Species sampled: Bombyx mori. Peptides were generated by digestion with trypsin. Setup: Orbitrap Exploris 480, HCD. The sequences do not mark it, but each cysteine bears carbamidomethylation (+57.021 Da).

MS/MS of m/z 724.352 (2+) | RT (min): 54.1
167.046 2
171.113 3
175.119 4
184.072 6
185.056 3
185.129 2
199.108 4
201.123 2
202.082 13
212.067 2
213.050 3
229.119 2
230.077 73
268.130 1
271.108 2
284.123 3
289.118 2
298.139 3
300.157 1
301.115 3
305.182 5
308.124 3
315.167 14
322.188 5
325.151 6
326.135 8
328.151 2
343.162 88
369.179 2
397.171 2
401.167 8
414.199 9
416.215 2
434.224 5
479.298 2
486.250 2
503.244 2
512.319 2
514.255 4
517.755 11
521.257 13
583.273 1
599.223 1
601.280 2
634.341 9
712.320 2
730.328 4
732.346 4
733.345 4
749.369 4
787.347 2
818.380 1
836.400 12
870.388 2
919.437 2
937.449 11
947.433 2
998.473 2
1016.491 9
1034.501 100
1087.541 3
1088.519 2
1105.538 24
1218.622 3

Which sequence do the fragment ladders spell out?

The precursor is at m/z 724.352, its charge is 2+, and its neutral mass is 1446.689 Da.

Series: y; read from: C-terminus; start: water plus a proton (19.018):
y(n) 305.182: +286.164 = a gap that this step does not resolve
y(n) 434.224: +129.042 = E
y(n) 521.257: +87.033 = S
y(n) 634.341: +113.084 = L/I
y(n) 749.369: +115.028 = D
y(n) 836.400: +87.031 = S
y(n) 937.449: +101.049 = T
y(n) 1034.501: +97.052 = P
y(n) 1105.538: +71.037 = A
y(n) 1218.622: +113.084 = L/I
MH+ - last y ion: 229.07 = a gap, perhaps D + N

b ions read from the N-terminal end; the starting point is a proton (1.007):
b2 230.077: +229.070 = a gap, perhaps D + N
b3 343.162: +113.085 = L/I
b4 414.199: +71.037 = A

Together the steps give [229.070 Da]LAPTSDLSE[286.164 Da], with each open stretch written as its mass. Mass does not tell L from I, so L stands for either.

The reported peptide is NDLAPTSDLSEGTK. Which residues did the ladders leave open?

229.070 = ND (calculated 229.070)
286.164 = GTK (calculated 286.164)
Total: 1446.684 Da calculated, 1446.689 Da from the precursor.

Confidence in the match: 99%
Interpreted peaks: int(PT-CO) 171.11, int(LA) 185.13, int(PT) 199.11, int(LS) 201.12, a2 202.08, b2-H2O 212.07, b2-NH3 213.05, int(DL) 229.12, b2 230.08, int(DLA) 300.16, y3 305.18, a3 315.17, b3-H2O 325.15, b3-NH3 326.14, b3 343.16, b4-NH3 397.17, int(PTSD) 401.17, b4 414.20, y4-H2O 416.22, y4 434.22, y5-H2O 503.24, int(PTSDL) 514.26, y10^2 517.76, y5 521.26, int(PTSDLS) 601.28, y6 634.34, y7-NH3 732.35, y7 749.37, y8 836.40, y9-H2O 919.44, y9 937.45, y10-H2O 1016.49, y10 1034.50, y11-NH3 1088.52, y11 1105.54, y12 1218.62